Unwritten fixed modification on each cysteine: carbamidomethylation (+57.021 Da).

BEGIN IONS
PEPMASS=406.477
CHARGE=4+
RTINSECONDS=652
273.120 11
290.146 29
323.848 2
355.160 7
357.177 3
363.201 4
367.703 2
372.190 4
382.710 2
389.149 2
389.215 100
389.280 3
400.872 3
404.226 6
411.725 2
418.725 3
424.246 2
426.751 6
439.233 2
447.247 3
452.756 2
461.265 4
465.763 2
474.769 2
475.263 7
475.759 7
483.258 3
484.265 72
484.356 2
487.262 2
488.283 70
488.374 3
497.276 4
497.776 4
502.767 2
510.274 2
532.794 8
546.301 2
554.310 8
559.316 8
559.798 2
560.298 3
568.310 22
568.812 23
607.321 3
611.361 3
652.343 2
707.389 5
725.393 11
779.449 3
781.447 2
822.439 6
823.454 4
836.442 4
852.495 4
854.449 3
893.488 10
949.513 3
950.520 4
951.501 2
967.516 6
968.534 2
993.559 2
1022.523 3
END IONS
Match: LENKKPAADPAVVDR, probability 99%
Modified residues: none; Formula: C70H119N21O23; Matched intensity: 71%; Bond coverage: 7 of 14; Source protein: Pentapeptide repeat protein (MXAN_5913, Q1CZX3); Organism: Myxococcus xanthus; Neutral mass: 1621.879 Da; Residues the ladder does not order: L1-N3, K4-A8, D14-R15
What each peak is:
  290.15 y2
  389.22 y3
  488.28 y4
  559.32 y5
  357.18 b3
  852.50 b8
  426.75 b8^2
  967.52 b9
  484.27 b9^2
  532.79 b10^2
  568.31 b11^2
  273.12 y2-NH3
  372.19 y3-NH3
  949.51 b9-H2O
  475.26 b9-H2O^2
  559.80 b11-NH3^2
  355.16 int(PAAD)
  568.81 b11^2 iso1

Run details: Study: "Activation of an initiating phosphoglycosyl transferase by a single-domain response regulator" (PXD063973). The sample derives from Myxococcus xanthus DK 1622. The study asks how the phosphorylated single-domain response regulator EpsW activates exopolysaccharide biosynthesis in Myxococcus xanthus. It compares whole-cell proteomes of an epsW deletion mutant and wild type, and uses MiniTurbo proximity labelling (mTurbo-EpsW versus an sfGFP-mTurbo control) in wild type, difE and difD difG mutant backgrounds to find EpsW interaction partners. Sample details: strain: DK1622 background; material: cells. The protein sample was treated with trypsin for digestion. Recorded with HCD fragmentation (instrument: Orbitrap Exploris 480).